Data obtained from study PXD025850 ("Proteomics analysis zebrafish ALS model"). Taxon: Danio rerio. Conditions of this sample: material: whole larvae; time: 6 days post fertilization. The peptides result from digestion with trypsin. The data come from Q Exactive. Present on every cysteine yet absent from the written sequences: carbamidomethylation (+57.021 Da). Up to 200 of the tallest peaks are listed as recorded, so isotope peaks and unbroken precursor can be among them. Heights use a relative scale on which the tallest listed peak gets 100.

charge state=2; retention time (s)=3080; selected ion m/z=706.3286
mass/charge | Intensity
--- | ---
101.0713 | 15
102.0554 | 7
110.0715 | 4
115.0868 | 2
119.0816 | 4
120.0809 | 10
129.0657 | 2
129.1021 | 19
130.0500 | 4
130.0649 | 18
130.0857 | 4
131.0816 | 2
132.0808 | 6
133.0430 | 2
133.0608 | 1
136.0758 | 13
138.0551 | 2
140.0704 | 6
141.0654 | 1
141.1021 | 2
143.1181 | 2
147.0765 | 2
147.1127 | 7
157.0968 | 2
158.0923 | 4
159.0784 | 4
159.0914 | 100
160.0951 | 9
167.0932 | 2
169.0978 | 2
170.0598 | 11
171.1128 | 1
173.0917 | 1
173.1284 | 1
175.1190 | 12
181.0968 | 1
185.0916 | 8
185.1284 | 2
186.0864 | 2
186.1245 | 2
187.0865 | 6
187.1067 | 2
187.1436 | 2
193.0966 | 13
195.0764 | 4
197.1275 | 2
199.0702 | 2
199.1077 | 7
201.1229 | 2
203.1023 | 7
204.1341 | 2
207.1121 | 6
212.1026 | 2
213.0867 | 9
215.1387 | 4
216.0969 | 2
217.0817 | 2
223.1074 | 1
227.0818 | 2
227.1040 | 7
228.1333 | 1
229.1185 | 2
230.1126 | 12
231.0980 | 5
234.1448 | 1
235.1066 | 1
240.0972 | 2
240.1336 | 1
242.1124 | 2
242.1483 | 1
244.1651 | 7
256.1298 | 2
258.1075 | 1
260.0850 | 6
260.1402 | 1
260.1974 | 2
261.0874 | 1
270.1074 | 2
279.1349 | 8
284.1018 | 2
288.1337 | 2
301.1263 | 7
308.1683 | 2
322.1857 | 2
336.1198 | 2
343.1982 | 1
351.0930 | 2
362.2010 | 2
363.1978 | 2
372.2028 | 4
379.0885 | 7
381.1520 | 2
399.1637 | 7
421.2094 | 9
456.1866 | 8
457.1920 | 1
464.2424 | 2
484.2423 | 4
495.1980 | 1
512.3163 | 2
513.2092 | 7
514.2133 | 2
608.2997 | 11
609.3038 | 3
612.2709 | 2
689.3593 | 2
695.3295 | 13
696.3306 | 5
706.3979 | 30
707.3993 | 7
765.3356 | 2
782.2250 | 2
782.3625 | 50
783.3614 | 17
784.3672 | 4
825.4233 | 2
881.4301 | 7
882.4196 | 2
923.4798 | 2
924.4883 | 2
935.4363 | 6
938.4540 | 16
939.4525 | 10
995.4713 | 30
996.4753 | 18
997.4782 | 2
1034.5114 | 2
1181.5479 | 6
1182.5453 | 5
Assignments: 159.0914 is imm(W), 782.3625 is y8, 995.4713 is y11, 129.1021 is int. GV-28, 996.4753 is y11 13C, 783.3614 is y8 13C, 938.4540 is y10, 695.3295 is y7, 175.1190 is y1, 608.2997 is y6, 939.4525 is y10 13C, 160.0951 is imm(W) 13C, 213.0867 is b2-18, 456.1866 is b4-18, 881.4301 is y9, 399.1637 is b3-18, 301.1263 is int. WGG, 102.0554 is a1, 203.1023 is a2, 513.2092 is b5-18, 1181.5479 is y12, 231.0980 is b2, 1182.5453 is y12 13C, 696.3306 is y7 13C, 784.3672 is y8 13C2, 158.0923 is y1-17, 609.3038 is y6 13C, 363.1978 is y3, 765.3356 is y8-17, 612.2709 is b6-18, 464.2424 is y4, 997.4782 is y11 13C2, 187.1067 is int. VS, 514.2133 is b5-18 13C, 288.1337 is int. TW, 157.0968 is int. GV, 169.0978 is int. VS-18, 457.1920 is b4-18 13C, 260.1402 is int. TW-28
Leading candidate: ETWGGVSSGSTSTR
Certainty: high, 99%
Mods: none
Molecular formula: C57H90N18O24
Precursor mass error: +3.6 ppm
Bonds covered: 10 of 13
Order taken from the database: E1-T2, G9-S10, S12-T13